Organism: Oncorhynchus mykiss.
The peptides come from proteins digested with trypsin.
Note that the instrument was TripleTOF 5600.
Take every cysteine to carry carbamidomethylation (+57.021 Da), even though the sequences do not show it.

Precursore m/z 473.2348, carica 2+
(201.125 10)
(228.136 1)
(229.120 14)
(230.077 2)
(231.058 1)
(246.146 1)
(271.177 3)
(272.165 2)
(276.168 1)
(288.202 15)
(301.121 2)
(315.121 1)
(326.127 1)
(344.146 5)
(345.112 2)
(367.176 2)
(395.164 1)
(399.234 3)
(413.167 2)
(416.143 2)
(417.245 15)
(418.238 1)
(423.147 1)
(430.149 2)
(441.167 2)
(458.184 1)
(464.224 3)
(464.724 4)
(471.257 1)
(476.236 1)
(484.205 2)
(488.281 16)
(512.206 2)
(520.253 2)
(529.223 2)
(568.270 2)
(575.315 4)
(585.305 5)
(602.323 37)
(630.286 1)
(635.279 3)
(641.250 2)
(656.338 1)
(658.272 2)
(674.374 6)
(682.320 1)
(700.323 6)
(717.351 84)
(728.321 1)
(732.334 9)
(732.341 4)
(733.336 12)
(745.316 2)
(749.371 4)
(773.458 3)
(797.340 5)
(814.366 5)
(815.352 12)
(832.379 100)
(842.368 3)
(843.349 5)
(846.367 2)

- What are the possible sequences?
  #1 LDDNAELR (99%)

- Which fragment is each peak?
  m/z 288.20: y2
m/z 417.25: y3
m/z 488.28: y4
m/z 602.32: y5
m/z 717.35: y6
m/z 832.38: y7
m/z 229.12: b2
m/z 344.15: b3
m/z 458.18: b4
m/z 529.22: b5
m/z 658.27: b6
m/z 271.18: y2-NH3
m/z 399.23: y3-H2O
m/z 471.26: y4-NH3
m/z 585.31: y5-NH3
m/z 700.32: y6-NH3
m/z 814.37: y7-H2O
m/z 815.35: y7-NH3
m/z 441.17: b4-NH3
m/z 201.13: a2
m/z 464.22: p-H2O²⁺
m/z 464.72: p-NH3²⁺
m/z 230.08: int. DN
m/z 416.14: int. DDNA

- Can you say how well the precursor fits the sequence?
  The theoretical m/z is 473.2354, which gives an error of -1.3 ppm.

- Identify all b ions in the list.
  b2, b3, b4, b5 and b6.

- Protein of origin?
  Isocitrate dehydrogenase [NADP] (A0A8C7R947), residues 368 to 375 (not unique: other genes encoding it, 6).

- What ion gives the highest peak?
  m/z 832.379 is y7: the last 7 residues (DDNAELR), charge 1+.